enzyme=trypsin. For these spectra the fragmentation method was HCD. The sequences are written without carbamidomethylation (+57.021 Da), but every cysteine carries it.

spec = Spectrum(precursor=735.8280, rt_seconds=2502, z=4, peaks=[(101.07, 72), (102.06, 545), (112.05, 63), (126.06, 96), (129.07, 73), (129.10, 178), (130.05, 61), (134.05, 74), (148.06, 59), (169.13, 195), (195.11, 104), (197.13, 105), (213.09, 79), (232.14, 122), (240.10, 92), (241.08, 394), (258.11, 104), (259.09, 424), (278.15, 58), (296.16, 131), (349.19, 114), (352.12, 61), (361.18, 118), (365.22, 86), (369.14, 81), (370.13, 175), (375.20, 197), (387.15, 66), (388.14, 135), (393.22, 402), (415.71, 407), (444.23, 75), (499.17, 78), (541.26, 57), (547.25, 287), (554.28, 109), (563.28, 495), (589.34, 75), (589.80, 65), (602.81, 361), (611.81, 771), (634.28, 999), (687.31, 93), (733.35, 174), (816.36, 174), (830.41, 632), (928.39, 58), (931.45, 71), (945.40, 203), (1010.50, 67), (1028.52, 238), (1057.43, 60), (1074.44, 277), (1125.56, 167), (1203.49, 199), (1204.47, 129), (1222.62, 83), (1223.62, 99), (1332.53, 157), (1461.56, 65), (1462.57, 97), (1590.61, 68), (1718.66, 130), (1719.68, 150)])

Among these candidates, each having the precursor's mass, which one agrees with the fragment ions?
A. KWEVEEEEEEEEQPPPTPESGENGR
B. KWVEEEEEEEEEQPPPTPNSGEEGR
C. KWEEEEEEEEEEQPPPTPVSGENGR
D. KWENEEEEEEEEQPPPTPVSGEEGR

Answer: D, KWENEEEEEEEEQPPPTPVSGEEGR.

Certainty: 99%
Interpreted peaks:
y2: 232.14
y3: 361.18
y5: 547.25
y6: 634.28
y7: 733.35
y8: 830.41
y8^2+: 415.71
y9: 931.45
y10: 1028.52
y11: 1125.56
y11^2+: 563.28
y12: 1222.62
y12^2+: 611.81
b3: 444.23
b5: 687.31
b6: 816.36
b7: 945.40
b8: 1074.44
b9: 1203.49
b10: 1332.53
b11: 1461.56
b12: 1590.61
b13: 1718.66
y10-H2O: 1010.50
y11-H2O^2+: 554.28
y12-H2O^2+: 602.81
PV-CO internal: 169.13
PP internal: 195.11
PV internal: 197.13
EQ-H2O internal: 240.10
EE-H2O internal: 241.08
EQ internal: 258.11
EE internal: 259.09
PPT-H2O internal: 278.15
PPT internal: 296.16
EEQ-H2O internal: 369.14
EEE-H2O internal: 370.13
EEQ internal: 387.15
EEE internal: 388.14
PPPT internal: 393.22
PPPTPV internal: 589.34
Imm-Q: 101.07
Imm-E: 102.06
b11 iso1: 1462.57
b13 iso1: 1719.68